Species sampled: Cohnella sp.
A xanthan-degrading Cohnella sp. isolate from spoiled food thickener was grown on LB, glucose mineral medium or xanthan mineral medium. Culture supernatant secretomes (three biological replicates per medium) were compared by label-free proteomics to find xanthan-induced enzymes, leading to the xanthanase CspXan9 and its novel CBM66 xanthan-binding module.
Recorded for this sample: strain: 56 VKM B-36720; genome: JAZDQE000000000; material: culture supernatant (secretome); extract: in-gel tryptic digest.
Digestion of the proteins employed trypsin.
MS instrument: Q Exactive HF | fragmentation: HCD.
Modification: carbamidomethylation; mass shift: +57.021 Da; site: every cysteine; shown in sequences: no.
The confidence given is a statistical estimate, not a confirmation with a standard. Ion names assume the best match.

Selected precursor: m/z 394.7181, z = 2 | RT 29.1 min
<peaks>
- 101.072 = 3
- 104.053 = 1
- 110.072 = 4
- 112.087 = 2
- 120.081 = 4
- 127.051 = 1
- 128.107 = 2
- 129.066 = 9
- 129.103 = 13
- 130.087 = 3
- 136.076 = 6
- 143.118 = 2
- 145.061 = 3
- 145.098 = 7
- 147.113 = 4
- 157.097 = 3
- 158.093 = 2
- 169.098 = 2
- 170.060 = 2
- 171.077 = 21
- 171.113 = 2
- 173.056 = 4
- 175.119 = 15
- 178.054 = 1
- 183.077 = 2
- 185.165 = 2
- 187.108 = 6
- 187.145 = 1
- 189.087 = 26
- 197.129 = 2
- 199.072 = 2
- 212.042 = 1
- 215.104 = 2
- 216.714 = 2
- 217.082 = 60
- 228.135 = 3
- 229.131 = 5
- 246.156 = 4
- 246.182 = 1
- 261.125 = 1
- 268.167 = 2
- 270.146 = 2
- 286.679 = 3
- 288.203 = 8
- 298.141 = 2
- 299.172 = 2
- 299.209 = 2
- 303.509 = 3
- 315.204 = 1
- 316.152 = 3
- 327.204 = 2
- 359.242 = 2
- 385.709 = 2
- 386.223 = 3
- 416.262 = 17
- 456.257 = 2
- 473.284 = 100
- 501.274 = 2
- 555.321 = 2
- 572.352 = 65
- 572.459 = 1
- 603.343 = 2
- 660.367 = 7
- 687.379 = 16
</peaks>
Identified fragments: y1 +R 175.119; y2 +L 288.203; y3 +A 359.242; y4 +G 416.262; y5 +G 473.284; y6 +V 572.352; y6++ 286.679; y7 +D 687.379; b2 +TD 217.082; b3 +V 316.152; y1-NH3 158.093; y5-NH3 456.257; y6-NH3 555.321; b2-H2O 199.072; b3-H2O 298.141; a2 189.087; parent-H2O++ 385.709; int GA-CO 101.072; int GA 129.066; int VG-CO 129.103; int VG 157.097; int DV-CO 187.108; int DV 215.104; int GGAL 299.172; imm(R-NH3) 112.087
Candidate peptides:
1. TDVGGALR - 99%
PTMs: none | Monoisotopic mass: 787.4188 Da | Mass error: +3.6 ppm | Share of listed intensity explained: 75% | Cleavages seen: 7 of 7 | Order taken from the database: none